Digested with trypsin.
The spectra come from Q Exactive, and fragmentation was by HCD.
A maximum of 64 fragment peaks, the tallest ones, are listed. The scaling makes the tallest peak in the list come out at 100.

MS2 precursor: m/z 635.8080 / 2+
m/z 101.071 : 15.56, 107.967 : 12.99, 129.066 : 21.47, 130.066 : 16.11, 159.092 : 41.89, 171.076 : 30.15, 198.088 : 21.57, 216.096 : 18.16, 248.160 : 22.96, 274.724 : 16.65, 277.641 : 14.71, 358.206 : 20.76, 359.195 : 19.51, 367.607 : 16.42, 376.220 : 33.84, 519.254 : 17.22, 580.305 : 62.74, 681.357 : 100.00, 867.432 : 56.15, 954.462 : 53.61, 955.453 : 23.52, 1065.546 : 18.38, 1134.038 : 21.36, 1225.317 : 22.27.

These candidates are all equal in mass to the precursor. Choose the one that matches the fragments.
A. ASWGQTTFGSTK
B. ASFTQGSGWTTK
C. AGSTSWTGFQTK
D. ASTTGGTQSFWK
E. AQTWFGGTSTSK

C, AGSTSWTGFQTK. b and y ions that find a matching peak: 1 for A, 1 for B, 8 for C, 0 for D and 0 for E.

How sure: 0.99
Marked peaks: 681.36 (y6) | 580.31 (y5) | 867.43 (y7) | 954.46 (y8) | 159.09 (immonium W) | 376.22 (y3) | 248.16 (y2) | 198.09 (b3-H2O) | 129.07 (b2) | 358.21 (y3-H2O) | 359.20 (y3-NH3) | 216.10 (b3) | 519.25 (y9-H2O++) | 101.07 (a2)